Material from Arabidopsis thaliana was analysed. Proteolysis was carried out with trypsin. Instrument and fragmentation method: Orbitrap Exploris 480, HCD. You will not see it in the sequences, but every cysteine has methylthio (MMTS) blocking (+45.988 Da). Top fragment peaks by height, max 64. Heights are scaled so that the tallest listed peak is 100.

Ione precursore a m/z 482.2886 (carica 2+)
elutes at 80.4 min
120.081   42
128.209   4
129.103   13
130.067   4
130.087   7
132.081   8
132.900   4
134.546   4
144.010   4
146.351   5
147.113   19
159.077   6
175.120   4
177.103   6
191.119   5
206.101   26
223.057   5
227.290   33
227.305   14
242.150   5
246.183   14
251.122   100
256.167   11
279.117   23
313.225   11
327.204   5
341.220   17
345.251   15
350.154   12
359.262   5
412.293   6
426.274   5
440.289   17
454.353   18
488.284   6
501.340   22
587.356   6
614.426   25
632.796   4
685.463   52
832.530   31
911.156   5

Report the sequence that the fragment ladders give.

For precursor m/z 482.2886 and charge 2+: neutral mass 962.563 Da.

Reading the y ions from the C-terminus, with water plus a proton (19.018) as the start:
y1 147.113: +128.095 = K
y2 246.183: +99.070 = V
y3 345.251: +99.068 = V
y(n) 501.340: +156.089 = a gap, perhaps R, or G + V
y(n) 614.426: +113.086 = L/I
y(n) 685.463: +71.037 = A
y(n) 832.530: +147.067 = F
Remaining mass between the last y ion and MH+: 131.04 = M

The b series is read from the N-terminus and starts from a proton (1.007):
b2 279.117: +278.110 = a gap, perhaps D + Y, or F + M
b3 350.154: +71.037 = A

Result: MFAL{156.089}VVK, incomplete where a mass is shown. Read L as L or I.

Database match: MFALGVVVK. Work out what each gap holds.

156.089 = GV (calculated 156.090)
Total: 962.562 Da calculated, 962.563 Da from the precursor.

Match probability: 99%
Annotated peaks:
m/z 147.113: y1
m/z 246.183: y2
m/z 345.251: y3
m/z 501.340: y5
m/z 614.426: y6
m/z 685.463: y7
m/z 832.530: y8
m/z 279.117: b2
m/z 350.154: b3
m/z 129.103: y1-H2O
m/z 130.087: y1-NH3
m/z 251.122: a2
m/z 242.150: internal ALG
m/z 256.167: internal GVV
m/z 341.220: internal ALGV
m/z 120.081: imm F